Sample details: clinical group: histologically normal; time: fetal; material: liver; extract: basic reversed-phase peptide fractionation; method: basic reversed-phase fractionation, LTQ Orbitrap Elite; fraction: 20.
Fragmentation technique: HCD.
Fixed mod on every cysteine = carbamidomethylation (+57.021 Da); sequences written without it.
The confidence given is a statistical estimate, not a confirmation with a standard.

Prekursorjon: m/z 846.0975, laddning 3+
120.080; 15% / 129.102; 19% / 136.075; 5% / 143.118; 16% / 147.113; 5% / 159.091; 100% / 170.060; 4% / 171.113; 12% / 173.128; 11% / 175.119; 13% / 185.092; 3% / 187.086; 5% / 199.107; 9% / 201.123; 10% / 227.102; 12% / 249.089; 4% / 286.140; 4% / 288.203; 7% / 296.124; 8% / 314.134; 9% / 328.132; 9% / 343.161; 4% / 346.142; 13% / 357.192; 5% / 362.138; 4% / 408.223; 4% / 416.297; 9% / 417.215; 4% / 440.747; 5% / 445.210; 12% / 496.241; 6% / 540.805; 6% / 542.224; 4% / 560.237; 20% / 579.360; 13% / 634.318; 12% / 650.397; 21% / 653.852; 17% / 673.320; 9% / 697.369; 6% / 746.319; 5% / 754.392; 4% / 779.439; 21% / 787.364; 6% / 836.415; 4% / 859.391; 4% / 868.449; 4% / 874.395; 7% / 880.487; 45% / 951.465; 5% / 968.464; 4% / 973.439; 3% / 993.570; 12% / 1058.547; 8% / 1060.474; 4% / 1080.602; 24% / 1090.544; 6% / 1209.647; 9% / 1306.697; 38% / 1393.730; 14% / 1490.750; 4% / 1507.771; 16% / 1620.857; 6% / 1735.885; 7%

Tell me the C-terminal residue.
Arginine, R.

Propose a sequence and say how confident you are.
AVWPTM(ox)VDINSPESLTEAYKLR
Match probability: 0.99

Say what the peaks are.
175.119 (y(1)) | 288.203 (y(2)) | 416.297 (y(3)) | 579.360 (y(4)) | 650.397 (y(5)) | 779.439 (y(6)) | 880.487 (y(7)) | 440.747 (y(7)(2+)) | 993.570 (y(8)) | 1080.602 (y(9)) | 540.805 (y(9)(2+)) | 1209.647 (y(10)) | 1306.697 (y(11)) | 653.852 (y(11)(2+)) | 1393.730 (y(12)) | 697.369 (y(12)(2+)) | 1507.771 (y(13)) | 754.392 (y(13)(2+)) | 1620.857 (y(14)) | 1735.885 (y(15)) | 868.449 (y(15)(2+)) | 1090.544 (y(19)(2+)) | 171.113 (b(2)) | 357.192 (b(3)) | 1490.750 (y(13)-NH3) | 1058.547 (y(19)-CH4SO(2+)) | 143.118 (a(2)) | 173.128 (int. SL-CO) | 185.092 (int. SP) | 199.107 (int. PT) | 201.123 (int. SL) | 227.102 (int. PE) | 249.089 (int. TM(ox)) | 296.124 (int. SPE-H2O) | 314.134 (int. SPE) | 328.132 (int. PTM(ox)-H2O) | 343.161 (int. DIN) | 346.142 (int. PTM(ox)) | 362.138 (int. M(ox)VD) | 445.210 (int. PTM(ox)V) | 560.237 (int. PTM(ox)VD) | 673.320 (int. PTM(ox)VDI) | 136.075 (immonium Y) | 159.091 (immonium W)

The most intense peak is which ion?
Ion: immonium W. m/z: 159.091. Corresponds to the immonium ion of tryptophan.

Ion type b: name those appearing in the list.
b2 and b3.

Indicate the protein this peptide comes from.
Peroxisomal acyl-coenzyme A oxidase 1 (ACOX1, Q15067), residues 469 to 490.

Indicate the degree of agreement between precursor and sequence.
The m/z calculates to 846.0966, so the error is +1.1 ppm.